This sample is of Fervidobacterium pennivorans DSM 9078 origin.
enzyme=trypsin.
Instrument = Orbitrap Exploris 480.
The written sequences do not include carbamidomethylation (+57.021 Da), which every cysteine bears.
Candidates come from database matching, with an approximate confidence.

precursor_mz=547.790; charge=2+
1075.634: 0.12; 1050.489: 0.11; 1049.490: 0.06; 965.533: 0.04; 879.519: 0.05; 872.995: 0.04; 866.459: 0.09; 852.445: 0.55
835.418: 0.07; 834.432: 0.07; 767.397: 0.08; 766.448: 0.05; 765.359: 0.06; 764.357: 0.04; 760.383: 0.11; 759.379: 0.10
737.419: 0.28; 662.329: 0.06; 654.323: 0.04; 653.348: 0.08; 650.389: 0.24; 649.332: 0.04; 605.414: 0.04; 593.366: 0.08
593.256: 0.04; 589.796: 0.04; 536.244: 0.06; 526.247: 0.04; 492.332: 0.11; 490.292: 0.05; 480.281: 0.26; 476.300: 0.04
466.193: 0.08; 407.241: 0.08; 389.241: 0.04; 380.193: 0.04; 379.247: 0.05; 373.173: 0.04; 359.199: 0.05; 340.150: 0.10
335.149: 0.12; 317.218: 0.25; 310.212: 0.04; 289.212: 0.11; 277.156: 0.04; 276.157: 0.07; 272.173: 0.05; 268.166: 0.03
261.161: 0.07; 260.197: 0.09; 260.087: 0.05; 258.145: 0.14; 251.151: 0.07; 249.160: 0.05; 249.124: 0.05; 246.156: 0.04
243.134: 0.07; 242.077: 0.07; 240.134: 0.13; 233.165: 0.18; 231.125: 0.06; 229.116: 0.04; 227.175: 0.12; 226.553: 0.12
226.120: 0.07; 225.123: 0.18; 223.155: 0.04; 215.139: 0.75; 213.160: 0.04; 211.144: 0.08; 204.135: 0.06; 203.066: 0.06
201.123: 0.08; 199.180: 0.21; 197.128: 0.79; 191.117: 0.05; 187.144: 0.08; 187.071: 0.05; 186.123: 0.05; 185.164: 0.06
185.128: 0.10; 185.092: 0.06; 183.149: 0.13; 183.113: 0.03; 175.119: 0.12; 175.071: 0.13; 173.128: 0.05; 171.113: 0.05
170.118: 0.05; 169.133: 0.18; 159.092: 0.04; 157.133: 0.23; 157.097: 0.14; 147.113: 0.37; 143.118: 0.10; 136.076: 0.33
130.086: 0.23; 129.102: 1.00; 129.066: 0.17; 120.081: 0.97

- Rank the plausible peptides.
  {"EIDSGLYGLK": "very strong, 99%"}

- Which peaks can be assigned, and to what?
  m/z 129.102: y1-H2O
m/z 215.139: a2
m/z 852.445: y8
m/z 147.113: y1
m/z 136.076: immonium Y
m/z 737.419: y7
m/z 480.281: y4
m/z 317.218: y3
m/z 650.389: y6
m/z 130.086: y1-NH3
m/z 225.123: b2-H2O
m/z 258.145: internal SGL
m/z 240.134: internal SGL-H2O
m/z 340.150: b3-H2O
m/z 260.197: y2
m/z 593.366: y5
m/z 834.432: y8-H2O
m/z 835.418: y8-NH3
m/z 243.134: b2
m/z 242.077: internal DSG-H2O
m/z 260.087: internal DSG
m/z 373.173: internal IDSG
m/z 965.533: y9

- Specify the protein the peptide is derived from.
  AAA-ATPase-like domain-containing protein (Ferpe_1723, H9UE36), residues 347 to 356.

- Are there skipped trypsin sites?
  No missed cleavages.